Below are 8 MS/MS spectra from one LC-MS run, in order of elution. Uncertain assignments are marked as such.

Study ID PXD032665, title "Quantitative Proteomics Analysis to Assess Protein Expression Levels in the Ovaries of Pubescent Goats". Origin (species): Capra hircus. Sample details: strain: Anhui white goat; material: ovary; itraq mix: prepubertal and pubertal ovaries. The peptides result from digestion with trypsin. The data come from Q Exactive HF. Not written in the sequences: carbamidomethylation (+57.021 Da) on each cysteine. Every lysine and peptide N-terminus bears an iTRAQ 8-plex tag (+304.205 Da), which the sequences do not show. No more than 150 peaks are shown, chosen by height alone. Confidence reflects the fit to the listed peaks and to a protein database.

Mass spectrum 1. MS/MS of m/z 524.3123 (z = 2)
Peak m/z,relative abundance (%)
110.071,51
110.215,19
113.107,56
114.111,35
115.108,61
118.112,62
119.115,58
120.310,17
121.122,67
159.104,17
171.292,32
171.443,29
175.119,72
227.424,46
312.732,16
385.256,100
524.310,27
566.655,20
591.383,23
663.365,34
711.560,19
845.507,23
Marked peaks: nothing assigned
Peptide matches: not identified

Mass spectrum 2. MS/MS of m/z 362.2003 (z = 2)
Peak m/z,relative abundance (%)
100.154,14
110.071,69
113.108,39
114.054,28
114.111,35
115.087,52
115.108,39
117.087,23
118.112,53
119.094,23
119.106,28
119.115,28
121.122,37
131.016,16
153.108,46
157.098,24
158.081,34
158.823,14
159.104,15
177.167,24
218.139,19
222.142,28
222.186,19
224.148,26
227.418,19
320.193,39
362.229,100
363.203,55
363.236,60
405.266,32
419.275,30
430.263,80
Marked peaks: nothing assigned
Peptide matches: unidentified

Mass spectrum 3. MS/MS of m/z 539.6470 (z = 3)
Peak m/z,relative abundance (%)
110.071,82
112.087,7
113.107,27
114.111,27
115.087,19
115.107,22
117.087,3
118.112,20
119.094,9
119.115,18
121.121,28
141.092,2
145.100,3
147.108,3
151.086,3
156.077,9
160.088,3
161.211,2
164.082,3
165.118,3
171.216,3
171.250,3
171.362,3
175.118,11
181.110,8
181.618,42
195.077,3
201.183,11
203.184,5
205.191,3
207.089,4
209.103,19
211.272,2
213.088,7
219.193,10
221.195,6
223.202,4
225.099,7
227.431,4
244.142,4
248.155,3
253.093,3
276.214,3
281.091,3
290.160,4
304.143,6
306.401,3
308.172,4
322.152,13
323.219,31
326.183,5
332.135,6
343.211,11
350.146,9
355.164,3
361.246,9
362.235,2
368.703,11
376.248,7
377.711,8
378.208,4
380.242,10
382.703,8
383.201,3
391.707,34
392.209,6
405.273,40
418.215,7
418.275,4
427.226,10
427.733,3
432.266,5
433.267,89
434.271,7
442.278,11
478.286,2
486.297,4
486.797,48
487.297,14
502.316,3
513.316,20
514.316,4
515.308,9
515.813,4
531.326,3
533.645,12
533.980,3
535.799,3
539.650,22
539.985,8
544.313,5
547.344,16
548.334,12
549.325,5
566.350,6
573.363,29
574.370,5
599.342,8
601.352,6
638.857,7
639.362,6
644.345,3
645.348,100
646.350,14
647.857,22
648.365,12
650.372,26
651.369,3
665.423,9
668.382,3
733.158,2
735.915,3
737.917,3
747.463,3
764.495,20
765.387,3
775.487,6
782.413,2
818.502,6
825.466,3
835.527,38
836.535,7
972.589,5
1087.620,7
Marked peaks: nothing assigned
Peptide matches: not identified

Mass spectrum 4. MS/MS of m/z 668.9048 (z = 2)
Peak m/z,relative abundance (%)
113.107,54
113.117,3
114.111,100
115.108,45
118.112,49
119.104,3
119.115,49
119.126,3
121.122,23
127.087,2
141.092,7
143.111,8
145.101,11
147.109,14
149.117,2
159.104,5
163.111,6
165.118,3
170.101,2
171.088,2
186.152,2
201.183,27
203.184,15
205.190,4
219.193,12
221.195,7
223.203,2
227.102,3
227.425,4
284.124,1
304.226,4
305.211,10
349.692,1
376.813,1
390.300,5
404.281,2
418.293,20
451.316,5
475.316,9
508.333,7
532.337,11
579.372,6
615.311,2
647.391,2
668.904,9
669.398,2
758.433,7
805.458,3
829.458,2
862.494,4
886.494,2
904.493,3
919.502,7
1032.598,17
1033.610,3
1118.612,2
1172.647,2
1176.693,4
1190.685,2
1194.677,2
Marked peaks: nothing assigned
Peptide matches: not identified

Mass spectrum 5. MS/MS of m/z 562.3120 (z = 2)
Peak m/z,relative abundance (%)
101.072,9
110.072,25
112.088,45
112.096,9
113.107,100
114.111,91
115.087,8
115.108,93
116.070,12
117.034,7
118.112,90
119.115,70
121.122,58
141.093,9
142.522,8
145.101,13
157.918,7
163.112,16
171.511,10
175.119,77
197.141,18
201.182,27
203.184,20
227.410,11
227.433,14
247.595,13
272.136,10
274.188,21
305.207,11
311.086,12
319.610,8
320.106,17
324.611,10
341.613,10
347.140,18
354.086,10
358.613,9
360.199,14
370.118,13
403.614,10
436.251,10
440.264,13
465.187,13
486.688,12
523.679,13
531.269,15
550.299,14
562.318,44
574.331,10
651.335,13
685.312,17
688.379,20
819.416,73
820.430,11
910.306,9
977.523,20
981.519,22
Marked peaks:
* 113.11 = reporter ion
* 115.11 = reporter ion
* 114.11 = reporter ion
* 118.11 = reporter ion
* 175.12 = y1
* 119.12 = reporter ion
* 121.12 = reporter ion
* 112.09 = immonium R-NH3
* 562.32 = parent++
* 688.38 = y6
* 360.20 = y3
* 550.30 = b2
* 651.34 = b3
* 272.14 = y2-NH3
* 574.33 = y5
* 436.25 = b1
Peptide matches:
1. MNTLANR (confidence 40%)

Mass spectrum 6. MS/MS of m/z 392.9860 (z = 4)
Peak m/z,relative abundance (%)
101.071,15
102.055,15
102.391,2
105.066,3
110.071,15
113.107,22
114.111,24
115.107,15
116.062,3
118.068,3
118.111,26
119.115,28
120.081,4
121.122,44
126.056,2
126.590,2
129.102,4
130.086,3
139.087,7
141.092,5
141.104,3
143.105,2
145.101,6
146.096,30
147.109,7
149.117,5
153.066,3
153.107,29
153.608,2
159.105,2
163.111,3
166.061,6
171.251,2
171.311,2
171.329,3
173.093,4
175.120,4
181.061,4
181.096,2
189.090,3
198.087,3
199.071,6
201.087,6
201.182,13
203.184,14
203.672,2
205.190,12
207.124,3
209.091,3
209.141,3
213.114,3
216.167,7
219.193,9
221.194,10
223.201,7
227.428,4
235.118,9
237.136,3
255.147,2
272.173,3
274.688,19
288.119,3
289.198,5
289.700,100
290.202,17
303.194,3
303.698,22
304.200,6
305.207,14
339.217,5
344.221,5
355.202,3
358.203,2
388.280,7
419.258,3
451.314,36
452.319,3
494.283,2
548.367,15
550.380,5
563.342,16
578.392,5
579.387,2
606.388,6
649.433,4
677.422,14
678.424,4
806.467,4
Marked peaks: nothing assigned
Peptide matches: none found

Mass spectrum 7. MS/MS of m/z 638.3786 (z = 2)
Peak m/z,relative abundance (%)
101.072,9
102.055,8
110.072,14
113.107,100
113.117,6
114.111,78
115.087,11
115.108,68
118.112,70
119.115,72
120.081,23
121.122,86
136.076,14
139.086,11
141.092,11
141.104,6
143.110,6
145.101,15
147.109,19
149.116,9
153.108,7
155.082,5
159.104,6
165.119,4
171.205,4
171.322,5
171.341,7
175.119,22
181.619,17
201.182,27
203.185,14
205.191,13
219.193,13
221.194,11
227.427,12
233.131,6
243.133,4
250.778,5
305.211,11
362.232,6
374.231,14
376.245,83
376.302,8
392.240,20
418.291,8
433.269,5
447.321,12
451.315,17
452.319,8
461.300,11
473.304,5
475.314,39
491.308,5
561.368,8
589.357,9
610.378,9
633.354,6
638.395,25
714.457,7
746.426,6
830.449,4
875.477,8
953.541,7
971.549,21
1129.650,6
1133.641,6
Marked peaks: nothing assigned
Peptide matches: unassigned

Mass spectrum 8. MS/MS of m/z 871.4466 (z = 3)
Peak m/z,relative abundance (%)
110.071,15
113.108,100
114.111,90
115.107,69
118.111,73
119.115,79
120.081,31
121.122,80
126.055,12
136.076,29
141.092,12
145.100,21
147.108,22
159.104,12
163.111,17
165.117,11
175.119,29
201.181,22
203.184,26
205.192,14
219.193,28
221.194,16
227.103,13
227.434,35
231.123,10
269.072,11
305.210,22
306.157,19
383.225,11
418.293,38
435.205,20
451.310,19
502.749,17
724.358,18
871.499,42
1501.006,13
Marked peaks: nothing assigned
Peptide matches: no reliable match